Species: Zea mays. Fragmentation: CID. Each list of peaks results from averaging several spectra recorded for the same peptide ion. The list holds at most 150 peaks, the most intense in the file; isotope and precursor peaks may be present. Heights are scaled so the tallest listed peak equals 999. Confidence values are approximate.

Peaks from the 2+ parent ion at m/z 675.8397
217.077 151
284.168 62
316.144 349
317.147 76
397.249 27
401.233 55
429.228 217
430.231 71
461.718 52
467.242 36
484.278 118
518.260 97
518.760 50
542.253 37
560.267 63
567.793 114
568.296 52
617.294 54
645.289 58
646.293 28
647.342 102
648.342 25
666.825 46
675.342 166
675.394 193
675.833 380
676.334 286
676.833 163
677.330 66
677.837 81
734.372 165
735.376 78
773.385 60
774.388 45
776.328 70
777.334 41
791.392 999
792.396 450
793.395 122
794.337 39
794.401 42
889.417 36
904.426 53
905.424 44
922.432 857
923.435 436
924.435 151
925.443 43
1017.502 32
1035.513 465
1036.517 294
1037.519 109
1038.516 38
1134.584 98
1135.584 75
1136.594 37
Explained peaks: y2 = 284.17 | y3 = 397.25 | y4 = 484.28 | y5 = 647.34 | y6 = 734.37 | y7 = 791.39 | y8 = 922.43 | y8 2+ = 461.72 | y9 = 1035.51 | y9 2+ = 518.26 | y10 = 1134.58 | y10 2+ = 567.79 | b2 = 217.08 | b3 = 316.14 | b4 = 429.23 | b5 = 560.27 | y7-H2O = 773.39 | y8-H2O = 904.43 | y9-H2O = 1017.50 | b5-H2O = 542.25 | a4 = 401.23 | parent-H2O 2+ = 666.83 | parent 2+ = 675.83 | b3 iso1 = 317.15 | b4 iso1 = 430.23 | y9 2+ iso1 = 518.76 | y10 2+ iso1 = 568.30 | y5 iso1 = 648.34 | parent 2+ iso1 = 676.33 | parent 2+ iso2 = 676.83 | parent 2+ iso3 = 677.33 | y6 iso1 = 735.38 | y7-H2O iso1 = 774.39 | y7 iso1 = 792.40 | y7 iso2 = 793.40 | y7 iso3 = 794.40 | y8-H2O iso1 = 905.42 | y8 iso1 = 923.44 | y8 iso2 = 924.44 | y8 iso3 = 925.44 | y9 iso1 = 1036.52 | y9 iso2 = 1037.52 | y9 iso3 = 1038.52 | y10 iso1 = 1135.58 | y10 iso2 = 1136.59
Possible sequences:
* SEVLMGSYSLHK (0.99)
Mods: none
Theoretical neutral mass: 1349.6649 Da
Bonds covered: 9 of 11
Order taken from the database: S1-E2, H11-K12